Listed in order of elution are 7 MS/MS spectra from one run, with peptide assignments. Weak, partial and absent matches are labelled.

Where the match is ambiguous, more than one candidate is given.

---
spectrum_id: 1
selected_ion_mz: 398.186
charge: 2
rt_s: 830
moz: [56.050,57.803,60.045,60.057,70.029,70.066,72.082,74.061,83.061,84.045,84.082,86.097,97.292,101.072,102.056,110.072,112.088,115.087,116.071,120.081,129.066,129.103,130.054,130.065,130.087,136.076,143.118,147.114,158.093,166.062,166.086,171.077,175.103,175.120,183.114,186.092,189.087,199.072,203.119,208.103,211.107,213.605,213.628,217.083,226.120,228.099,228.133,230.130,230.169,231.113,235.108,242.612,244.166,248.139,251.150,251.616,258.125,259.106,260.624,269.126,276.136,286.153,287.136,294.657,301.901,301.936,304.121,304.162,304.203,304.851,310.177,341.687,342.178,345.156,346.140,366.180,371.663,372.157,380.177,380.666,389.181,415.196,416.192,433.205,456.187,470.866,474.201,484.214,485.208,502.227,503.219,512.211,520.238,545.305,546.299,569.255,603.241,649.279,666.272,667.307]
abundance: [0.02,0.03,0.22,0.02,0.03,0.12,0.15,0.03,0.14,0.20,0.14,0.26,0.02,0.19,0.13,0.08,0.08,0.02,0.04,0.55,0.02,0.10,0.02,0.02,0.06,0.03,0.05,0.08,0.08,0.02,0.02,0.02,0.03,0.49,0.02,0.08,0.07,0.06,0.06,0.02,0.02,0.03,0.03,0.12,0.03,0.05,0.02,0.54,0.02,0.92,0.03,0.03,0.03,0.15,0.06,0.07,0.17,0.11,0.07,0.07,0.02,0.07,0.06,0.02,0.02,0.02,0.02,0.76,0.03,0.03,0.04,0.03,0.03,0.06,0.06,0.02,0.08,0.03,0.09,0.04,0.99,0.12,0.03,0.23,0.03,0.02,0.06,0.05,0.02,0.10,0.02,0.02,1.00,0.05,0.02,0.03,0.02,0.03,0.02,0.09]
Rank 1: unknown

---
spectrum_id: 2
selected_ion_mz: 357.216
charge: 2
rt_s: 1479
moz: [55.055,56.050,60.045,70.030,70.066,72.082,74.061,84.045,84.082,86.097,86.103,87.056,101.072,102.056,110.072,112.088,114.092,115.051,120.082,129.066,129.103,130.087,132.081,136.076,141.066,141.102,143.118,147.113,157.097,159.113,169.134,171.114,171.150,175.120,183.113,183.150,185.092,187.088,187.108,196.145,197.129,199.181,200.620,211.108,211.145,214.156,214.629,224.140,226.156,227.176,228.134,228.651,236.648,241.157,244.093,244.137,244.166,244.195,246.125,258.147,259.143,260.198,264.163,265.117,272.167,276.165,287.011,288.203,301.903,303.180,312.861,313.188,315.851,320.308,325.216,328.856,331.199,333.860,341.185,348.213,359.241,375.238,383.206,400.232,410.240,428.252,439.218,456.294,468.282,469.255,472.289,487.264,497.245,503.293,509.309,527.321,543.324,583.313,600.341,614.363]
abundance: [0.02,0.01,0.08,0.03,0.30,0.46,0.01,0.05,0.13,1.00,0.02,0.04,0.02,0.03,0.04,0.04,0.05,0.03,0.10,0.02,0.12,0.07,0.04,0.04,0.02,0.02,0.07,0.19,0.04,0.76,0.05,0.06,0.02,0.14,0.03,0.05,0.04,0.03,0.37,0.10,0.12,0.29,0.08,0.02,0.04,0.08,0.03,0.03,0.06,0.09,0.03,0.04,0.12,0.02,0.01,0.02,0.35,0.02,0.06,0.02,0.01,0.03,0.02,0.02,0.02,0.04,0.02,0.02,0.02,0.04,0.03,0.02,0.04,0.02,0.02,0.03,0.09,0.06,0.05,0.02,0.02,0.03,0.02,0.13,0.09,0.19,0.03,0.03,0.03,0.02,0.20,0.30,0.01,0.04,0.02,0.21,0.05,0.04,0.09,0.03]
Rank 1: LLSPGAR
P(correct): 0.75
Fragment annotation: {"86.097": "imm(L/I)", "70.066": "imm(P)", "487.264": "y5", "199.181": "a2", "175.120": "y1", "400.232": "y4", "227.176": "b2", "200.620": "y4 2+", "60.045": "imm(S)", "112.088": "imm(R-NH3)", "303.180": "y3", "468.282": "b5", "244.137": "y5 2+", "383.206": "y4-NH3", "469.255": "y5-H2O", "348.213": "precursor-H2O 2+"}

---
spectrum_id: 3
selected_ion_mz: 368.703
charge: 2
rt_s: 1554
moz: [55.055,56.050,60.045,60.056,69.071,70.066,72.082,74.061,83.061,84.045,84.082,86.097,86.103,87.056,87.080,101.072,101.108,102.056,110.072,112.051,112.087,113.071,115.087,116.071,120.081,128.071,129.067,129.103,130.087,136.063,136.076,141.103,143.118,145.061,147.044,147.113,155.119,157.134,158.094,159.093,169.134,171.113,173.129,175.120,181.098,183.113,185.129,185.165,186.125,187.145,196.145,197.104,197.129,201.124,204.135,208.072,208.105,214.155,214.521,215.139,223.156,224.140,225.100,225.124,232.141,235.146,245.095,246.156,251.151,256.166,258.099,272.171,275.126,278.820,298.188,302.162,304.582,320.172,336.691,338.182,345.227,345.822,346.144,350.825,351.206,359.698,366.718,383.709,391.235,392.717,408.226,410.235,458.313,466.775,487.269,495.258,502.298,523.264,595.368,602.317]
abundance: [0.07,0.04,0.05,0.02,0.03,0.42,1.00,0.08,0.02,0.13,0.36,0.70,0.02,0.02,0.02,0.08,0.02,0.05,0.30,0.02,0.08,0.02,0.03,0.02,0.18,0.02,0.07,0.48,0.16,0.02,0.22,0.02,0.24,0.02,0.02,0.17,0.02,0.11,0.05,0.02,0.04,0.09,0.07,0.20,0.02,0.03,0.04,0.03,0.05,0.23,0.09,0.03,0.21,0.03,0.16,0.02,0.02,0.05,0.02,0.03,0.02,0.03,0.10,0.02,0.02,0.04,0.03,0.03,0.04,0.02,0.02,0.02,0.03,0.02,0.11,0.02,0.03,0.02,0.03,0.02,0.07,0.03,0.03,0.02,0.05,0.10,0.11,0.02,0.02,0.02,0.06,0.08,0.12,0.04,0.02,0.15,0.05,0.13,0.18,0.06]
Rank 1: QISGFGK
P(correct): 0.85
Molecular formula: C33H53N9O10
Protein: Membrane cofactor protein (CD46, P15529)
Protein's organism: Homo sapiens
Fragment annotation: {"86.097": "imm(L/I)", "129.103": "y1-H2O", "84.082": "imm(K-NH3)", "120.081": "imm(F)", "147.113": "y1", "130.087": "y1-NH3", "204.135": "y2", "495.258": "y5", "84.045": "imm(Q-NH3)", "359.698": "precursor-H2O 2+", "101.072": "a1", "408.226": "y4", "60.045": "imm(S)", "351.206": "y3", "186.125": "y2-H2O", "214.155": "a2", "224.140": "b2-H2O", "225.124": "b2-NH3", "101.108": "imm(K)"}

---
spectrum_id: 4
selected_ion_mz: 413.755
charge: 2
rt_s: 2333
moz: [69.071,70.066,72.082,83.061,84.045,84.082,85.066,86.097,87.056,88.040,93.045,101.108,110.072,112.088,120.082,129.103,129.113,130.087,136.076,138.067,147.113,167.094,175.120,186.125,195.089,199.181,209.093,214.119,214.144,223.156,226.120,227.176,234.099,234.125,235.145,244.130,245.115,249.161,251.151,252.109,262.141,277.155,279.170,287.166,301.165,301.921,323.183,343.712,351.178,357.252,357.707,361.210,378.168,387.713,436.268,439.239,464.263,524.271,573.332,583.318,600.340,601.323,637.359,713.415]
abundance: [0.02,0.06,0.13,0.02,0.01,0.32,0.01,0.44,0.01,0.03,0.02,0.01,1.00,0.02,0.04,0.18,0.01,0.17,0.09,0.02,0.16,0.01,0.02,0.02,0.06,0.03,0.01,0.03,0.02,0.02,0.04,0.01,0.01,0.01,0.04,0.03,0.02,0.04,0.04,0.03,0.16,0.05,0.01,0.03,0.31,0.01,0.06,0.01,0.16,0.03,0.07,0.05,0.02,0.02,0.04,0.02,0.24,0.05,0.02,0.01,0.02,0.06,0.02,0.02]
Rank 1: not identified

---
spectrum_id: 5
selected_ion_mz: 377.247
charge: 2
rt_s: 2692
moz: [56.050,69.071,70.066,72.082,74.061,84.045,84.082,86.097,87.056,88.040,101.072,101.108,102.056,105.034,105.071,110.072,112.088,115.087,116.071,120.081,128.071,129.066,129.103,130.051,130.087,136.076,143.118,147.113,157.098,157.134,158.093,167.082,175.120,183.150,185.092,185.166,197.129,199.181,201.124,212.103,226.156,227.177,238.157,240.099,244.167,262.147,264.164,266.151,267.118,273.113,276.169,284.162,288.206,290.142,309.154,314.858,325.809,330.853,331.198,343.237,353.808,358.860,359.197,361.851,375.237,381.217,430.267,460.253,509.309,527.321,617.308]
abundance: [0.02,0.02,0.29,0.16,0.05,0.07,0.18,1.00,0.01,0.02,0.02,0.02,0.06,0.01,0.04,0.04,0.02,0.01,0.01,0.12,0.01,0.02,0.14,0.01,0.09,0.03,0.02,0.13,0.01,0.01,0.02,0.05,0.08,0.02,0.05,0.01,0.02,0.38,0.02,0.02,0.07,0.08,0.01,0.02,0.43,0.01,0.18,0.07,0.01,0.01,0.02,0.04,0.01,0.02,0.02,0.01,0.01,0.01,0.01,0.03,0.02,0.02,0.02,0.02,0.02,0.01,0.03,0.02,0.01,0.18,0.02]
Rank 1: ILPSVPK
P(correct): 0.80
Fragment annotation: {"86.097": "imm(L/I)", "244.167": "y2", "199.181": "a2", "70.066": "imm(P)", "264.164": "y5 2+", "84.082": "imm(K-NH3)", "527.321": "y5", "72.082": "imm(V)", "129.103": "y1-H2O", "147.113": "y1", "130.087": "y1-NH3", "227.177": "b2", "226.156": "y2-H2O", "266.151": "internal PSV-H2O", "185.092": "internal PS", "167.082": "internal PS-H2O", "284.162": "internal PSV", "430.267": "y4", "343.237": "y3", "101.108": "imm(K)", "197.129": "internal VP", "381.217": "internal PSVP", "157.098": "internal PS-CO", "509.309": "y5-H2O"}

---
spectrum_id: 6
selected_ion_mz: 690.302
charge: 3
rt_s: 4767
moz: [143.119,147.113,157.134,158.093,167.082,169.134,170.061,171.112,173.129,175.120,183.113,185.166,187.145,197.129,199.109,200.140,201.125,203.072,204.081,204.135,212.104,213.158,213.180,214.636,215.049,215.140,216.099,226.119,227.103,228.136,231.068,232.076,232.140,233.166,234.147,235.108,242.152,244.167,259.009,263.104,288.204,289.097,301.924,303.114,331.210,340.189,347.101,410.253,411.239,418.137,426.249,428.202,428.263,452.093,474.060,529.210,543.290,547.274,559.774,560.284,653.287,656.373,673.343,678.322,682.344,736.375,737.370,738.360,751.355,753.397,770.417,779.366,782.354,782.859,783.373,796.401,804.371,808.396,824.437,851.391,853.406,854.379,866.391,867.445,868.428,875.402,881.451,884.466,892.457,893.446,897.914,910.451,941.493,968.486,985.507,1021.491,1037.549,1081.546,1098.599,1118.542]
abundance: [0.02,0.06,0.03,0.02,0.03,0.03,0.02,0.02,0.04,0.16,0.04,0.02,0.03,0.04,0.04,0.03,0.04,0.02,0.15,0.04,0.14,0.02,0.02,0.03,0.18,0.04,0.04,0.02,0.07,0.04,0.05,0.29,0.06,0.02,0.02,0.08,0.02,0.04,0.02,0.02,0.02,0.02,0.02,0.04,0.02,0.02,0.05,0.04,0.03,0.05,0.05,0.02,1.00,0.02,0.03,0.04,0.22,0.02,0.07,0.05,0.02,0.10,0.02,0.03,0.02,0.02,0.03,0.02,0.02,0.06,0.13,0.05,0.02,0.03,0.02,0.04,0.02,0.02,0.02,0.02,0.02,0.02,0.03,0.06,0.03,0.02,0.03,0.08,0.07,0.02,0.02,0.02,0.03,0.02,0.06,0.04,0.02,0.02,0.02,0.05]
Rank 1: no confident match

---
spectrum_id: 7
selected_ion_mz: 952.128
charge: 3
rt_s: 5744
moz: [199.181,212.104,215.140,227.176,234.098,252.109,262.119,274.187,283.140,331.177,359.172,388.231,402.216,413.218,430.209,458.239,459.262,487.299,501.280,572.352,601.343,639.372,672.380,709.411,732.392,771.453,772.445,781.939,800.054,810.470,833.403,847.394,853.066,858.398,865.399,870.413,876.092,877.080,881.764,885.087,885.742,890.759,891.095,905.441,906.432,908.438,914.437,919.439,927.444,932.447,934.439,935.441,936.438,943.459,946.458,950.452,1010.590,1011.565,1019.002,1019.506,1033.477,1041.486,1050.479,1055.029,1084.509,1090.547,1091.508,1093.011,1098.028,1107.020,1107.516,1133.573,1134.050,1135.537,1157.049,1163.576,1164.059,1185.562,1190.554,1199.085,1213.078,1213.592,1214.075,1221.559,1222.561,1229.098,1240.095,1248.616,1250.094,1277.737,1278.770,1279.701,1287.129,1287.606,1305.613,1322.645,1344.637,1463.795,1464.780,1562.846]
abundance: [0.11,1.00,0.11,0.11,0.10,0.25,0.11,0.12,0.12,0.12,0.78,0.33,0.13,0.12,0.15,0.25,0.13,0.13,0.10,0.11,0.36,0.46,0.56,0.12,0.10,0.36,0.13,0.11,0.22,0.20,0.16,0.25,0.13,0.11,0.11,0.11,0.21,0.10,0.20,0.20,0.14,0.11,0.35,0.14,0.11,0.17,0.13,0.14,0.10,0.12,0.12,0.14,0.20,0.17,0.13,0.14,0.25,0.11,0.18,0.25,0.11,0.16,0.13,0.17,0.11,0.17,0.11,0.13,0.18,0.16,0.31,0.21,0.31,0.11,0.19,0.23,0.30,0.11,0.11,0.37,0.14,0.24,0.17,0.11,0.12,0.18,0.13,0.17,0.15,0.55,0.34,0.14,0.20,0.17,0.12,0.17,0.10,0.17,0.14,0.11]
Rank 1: unknown

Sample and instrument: Sample: Homo sapiens. Recorded for this sample: time: 7 h; method: label-free. The protease here was trypsin. Fragmentation used: HCD.